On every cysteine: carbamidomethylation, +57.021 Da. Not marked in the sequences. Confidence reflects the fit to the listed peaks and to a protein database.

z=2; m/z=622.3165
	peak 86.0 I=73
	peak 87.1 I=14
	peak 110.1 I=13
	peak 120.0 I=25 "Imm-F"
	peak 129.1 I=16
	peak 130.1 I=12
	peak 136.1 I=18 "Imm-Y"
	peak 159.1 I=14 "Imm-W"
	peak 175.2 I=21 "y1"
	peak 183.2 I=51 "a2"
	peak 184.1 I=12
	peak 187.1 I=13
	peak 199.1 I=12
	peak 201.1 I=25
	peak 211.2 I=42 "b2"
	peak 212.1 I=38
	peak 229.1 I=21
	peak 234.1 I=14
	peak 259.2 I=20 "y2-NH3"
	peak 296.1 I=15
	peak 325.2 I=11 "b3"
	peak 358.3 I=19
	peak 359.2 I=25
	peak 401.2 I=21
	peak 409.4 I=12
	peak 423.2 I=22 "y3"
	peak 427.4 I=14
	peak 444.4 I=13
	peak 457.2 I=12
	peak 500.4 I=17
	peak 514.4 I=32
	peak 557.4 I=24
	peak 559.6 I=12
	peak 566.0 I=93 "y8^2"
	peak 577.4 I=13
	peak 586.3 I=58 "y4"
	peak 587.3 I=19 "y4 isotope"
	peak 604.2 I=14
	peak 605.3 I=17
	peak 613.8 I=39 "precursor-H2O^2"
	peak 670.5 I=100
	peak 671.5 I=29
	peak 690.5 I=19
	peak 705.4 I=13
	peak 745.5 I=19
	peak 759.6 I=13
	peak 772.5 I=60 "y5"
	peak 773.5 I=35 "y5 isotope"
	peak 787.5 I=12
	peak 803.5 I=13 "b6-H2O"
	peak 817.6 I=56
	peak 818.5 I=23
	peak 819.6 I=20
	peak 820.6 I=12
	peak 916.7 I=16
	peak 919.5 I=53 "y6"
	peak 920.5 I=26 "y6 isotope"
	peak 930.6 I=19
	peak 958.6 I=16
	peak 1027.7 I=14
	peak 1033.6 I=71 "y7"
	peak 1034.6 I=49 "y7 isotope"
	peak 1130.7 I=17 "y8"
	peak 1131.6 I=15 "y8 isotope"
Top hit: LPNFWYFTR
Estimated probability: 0.99
Molecular formula: C63H82N14O13 | Precursor mass error: -0.1 ppm | Backbone bonds with an ion: 7 of 8 | Protein: Ser/Thr phosphatase family protein (TGME49_297650, S8GJY7) | Protein's organism: Toxoplasma gondii | Order taken from the database: F7-T8

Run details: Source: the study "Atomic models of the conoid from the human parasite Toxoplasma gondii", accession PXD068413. Organism of origin: Toxoplasma gondii. Cleaved with trypsin. For these measurements the instrument was Orbitrap Eclipse. Fragment m/z values are accurate only to about 0.5.